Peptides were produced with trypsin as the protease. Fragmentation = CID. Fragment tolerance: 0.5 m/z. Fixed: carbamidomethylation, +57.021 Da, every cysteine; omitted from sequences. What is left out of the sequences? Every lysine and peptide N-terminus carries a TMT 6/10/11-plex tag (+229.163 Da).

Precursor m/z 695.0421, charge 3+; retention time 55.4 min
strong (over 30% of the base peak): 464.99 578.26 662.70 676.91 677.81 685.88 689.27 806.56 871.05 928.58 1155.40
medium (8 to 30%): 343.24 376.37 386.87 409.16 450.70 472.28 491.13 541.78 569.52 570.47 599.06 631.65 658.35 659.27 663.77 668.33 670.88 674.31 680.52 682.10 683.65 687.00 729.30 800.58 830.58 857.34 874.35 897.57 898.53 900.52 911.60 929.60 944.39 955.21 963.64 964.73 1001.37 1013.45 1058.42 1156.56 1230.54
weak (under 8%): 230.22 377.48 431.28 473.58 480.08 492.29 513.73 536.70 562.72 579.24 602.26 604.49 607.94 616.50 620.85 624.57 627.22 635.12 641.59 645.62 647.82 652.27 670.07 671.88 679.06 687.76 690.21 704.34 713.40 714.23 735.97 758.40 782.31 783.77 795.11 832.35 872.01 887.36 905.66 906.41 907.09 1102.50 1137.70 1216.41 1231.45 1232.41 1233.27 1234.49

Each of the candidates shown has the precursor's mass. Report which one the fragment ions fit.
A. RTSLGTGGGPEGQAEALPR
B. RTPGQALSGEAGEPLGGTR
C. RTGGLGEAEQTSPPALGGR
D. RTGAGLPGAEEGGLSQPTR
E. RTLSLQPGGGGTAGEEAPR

RTLSLQPGGGGTAGEEAPR, listed as E.

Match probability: 99%
Fragment assignments: 343.24 (y3), 464.99 (b6^2+), 472.28 (y4), 541.78 (b8^2+), 570.47 (b9^2+), 578.26 (y13^2+), 599.06 (b10^2+), 658.35 (y6), 659.27 (y6 iso1), 689.27 (precursor-H2O^3+), 713.40 (b13^2+), 729.30 (y7), 800.58 (b5), 806.56 (b15^2+), 830.58 (y8), 871.05 (b16^2+), 887.36 (y9), 897.57 (b17-H2O^2+), 900.52 (a6), 906.41 (b17^2+), 911.60 (b6-NH3), 928.58 (b6), 929.60 (b6 iso1), 944.39 (y10), 955.21 (b18^2+), 1001.37 (y11), 1058.42 (y12), 1155.40 (y13), 1156.56 (y13 iso1)